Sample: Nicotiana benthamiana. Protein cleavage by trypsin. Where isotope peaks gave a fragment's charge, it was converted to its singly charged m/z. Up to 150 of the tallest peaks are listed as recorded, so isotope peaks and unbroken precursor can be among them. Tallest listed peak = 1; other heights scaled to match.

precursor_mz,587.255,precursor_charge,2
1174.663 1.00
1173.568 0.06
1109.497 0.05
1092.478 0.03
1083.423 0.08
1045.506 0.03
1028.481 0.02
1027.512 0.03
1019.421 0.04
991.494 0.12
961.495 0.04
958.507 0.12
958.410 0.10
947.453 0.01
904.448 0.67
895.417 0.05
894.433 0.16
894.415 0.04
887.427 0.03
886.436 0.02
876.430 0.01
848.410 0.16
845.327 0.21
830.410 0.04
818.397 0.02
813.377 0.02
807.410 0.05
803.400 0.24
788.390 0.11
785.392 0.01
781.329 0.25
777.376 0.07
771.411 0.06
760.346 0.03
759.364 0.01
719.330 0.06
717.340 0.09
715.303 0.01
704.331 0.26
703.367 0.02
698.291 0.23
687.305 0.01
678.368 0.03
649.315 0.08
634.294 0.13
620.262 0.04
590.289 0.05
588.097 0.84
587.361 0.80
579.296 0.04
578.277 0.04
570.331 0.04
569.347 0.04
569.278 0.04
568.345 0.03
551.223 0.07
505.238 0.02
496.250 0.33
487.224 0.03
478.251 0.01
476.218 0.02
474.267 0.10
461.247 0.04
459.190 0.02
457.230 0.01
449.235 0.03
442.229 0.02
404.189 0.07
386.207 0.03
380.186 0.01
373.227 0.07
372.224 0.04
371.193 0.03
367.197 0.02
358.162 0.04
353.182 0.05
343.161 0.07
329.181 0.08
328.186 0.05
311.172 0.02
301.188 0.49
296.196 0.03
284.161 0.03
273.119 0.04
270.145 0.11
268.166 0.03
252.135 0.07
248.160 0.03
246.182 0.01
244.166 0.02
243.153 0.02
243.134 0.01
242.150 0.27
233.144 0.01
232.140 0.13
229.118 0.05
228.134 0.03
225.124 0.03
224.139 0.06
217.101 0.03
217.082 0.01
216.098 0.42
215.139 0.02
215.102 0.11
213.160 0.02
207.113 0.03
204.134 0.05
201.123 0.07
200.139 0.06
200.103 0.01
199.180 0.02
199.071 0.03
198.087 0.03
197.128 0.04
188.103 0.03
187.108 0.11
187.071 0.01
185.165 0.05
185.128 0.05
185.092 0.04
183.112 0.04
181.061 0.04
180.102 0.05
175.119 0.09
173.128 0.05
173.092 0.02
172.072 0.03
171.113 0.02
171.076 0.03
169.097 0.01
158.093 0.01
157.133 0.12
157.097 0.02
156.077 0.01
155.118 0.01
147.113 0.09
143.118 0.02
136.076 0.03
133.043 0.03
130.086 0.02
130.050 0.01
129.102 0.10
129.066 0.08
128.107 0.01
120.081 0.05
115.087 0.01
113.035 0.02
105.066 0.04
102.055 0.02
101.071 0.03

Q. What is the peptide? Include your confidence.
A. TNIM(ox)FM(ox)GDGR (confident, 99%)

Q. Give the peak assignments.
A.
120.081,imm(F)
158.093,y(1)-NH3
175.119,y(1)
188.103,a(2)
198.087,b(2)-H2O
199.071,b(2)-NH3
216.098,b(2)
217.101,b(2) isotope
232.140,y(2)
233.144,y(2) isotope
301.188,a(3)
311.172,b(3)-H2O
329.181,b(3)
404.189,y(4)
459.190,b(4)-NH3
476.218,b(4)
487.224,y(5)-CH4SO
551.223,y(5)
634.294,y(6)-CH4SO
698.291,y(6)
781.329,y(7)-CH4SO
845.327,y(7)
894.415,y(8)-CH4SO
958.410,y(8)